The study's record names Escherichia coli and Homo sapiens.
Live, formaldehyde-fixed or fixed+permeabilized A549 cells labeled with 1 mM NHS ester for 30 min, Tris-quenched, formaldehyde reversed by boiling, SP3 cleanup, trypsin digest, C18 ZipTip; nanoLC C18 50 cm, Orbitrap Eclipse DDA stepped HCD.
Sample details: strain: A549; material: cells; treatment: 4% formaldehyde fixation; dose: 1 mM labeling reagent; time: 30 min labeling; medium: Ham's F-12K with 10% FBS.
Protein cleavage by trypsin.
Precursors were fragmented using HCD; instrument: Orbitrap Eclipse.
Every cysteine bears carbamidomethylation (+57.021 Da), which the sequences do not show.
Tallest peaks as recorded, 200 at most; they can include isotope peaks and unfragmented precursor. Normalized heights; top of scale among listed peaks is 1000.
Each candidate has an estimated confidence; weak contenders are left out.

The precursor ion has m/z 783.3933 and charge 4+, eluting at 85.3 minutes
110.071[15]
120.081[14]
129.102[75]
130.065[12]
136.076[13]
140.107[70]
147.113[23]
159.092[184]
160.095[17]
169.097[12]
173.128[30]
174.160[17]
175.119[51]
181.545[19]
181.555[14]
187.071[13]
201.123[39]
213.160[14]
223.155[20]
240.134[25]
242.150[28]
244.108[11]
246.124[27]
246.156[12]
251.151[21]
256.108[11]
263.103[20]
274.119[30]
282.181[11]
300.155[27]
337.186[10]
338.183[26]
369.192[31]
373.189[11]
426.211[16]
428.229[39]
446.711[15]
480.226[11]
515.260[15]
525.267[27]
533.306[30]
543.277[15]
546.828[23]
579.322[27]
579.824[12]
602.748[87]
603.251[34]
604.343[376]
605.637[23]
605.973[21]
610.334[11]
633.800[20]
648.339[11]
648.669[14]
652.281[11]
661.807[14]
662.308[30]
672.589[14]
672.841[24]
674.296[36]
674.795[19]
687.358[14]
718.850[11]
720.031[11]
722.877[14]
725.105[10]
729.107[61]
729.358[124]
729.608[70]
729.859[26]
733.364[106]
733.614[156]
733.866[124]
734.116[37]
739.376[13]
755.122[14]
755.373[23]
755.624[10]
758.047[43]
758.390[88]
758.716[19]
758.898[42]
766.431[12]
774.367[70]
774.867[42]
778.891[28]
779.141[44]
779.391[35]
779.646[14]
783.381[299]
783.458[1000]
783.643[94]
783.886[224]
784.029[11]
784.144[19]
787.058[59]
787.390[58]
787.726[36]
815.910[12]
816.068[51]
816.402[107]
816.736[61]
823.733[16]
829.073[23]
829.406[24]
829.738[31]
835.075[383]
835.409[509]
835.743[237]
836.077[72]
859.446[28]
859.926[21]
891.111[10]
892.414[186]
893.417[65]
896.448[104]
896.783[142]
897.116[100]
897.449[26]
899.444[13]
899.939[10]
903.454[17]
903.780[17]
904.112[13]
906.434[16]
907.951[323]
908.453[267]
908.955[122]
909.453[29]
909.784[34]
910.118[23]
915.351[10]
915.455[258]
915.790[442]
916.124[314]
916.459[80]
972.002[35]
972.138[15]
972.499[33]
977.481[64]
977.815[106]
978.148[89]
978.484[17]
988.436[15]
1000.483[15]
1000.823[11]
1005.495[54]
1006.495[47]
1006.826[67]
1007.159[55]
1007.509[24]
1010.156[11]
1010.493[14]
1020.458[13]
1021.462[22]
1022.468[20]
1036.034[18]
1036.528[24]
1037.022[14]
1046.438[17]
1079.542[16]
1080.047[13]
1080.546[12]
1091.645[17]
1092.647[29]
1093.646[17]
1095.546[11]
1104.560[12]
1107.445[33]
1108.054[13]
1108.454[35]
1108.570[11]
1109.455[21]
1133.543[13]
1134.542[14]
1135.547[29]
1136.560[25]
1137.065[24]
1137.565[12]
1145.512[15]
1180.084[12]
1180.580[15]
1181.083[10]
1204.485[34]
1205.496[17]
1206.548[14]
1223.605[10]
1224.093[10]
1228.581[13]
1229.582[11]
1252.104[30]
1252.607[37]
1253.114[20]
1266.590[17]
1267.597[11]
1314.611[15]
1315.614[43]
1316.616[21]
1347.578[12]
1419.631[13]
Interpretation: LSWGK[Propionyl]GSSGGSGAKPSDAASEAARPATSTLNR
Posterior probability: 90%
Lower-ranked matches: none
Mods: propionylation on K5
Precursor error: +0.1 ppm
Matched intensity: 54%
Cleavages seen: 18 of 31
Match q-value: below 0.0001
Organism: Homo sapiens
Neutral mass: 3129.544 Da
Order not fixed by the main ion series: S8-G9, G12-A13, P15-S16, S20-E21, A22-N31
Assignments: y27+++ isotope at 835.409 | y29+++ isotope at 915.790 | y27+++ at 835.075 | y18++ at 907.951 | y29+++ 2nd isotope at 916.124 | y18++ isotope at 908.453 | y29+++ at 915.455 | y27+++ 2nd isotope at 835.743 | imm W at 159.092 | y30++++ isotope at 733.614 | y28+++ isotope at 896.783 | y30++++ 2nd isotope at 733.866 | y18++ 2nd isotope at 908.955 | y26+++ isotope at 816.402 | y30++++ at 733.364 | y30+++ isotope at 977.815 | y28+++ at 896.448 | y28+++ 2nd isotope at 897.116 | y30+++ 2nd isotope at 978.148 | y15++ at 758.390 | y29+++ 3rd isotope at 916.459 | y27+++ 3rd isotope at 836.077 | y30+++ at 977.481 | y26+++ 2nd isotope at 816.736 | y25+++ at 787.058 | y25+++ isotope at 787.390 | y1 at 175.119 | y26+++ at 816.068 | prec-NH3++++ at 779.141 | y15++ isotope at 758.898 | internal WGK[Propionyl] at 428.229 | b2 at 201.123 | y30++++ 3rd isotope at 734.116 | y27++ isotope at 1252.607 | y25+++ 2nd isotope at 787.726 | prec-NH3++++ isotope at 779.391 | y19++ at 972.002 | y19++ isotope at 972.499 | b3-H2O at 369.192 | a2 at 173.128 | internal SW at 274.119 | y27++ at 1252.104 | y18++ 3rd isotope at 909.453 | prec-H2O++++ at 778.891 | internal GK[Propionyl] at 242.150 | internal SW-CO at 246.124 | y11++ at 579.322 | y28+++ 3rd isotope at 897.449 | y21++ isotope at 1036.528 | b7-NH3 at 755.373 | y18+++ at 605.637 | y18+++ isotope at 605.973 | y27++ 2nd isotope at 1253.114 | y21++ at 1036.034 | y30+++ 3rd isotope at 978.484 | imm W isotope at 160.095 | y22++ at 1079.542 | b4-H2O at 426.211 | internal SWGK[Propionyl] at 515.260 | y25++ isotope at 1180.580 | prec-NH3++++ 2nd isotope at 779.646 | y13++ at 687.358 | y21++ 2nd isotope at 1037.022 | y14++ at 722.877 | y19+++ isotope at 648.669 | y31++++ at 755.122 | y23++ at 1108.054 | y22++ isotope at 1080.047 | internal DA at 187.071 | y18-NH3++ at 899.444 | y25++ at 1180.084 | y16++ at 815.910 | internal PA at 169.097 | y22++ 2nd isotope at 1080.546 | y11++ isotope at 579.824 | y19+++ at 648.339 | internal SW-H2O at 256.108 | internal WG at 244.108 | b5-H2O at 610.334 | y22+++ at 720.031 | y25++ 2nd isotope at 1181.083 | y6-H2O++ at 337.186 | y18-NH3++ isotope at 899.939 | y26++ at 1223.605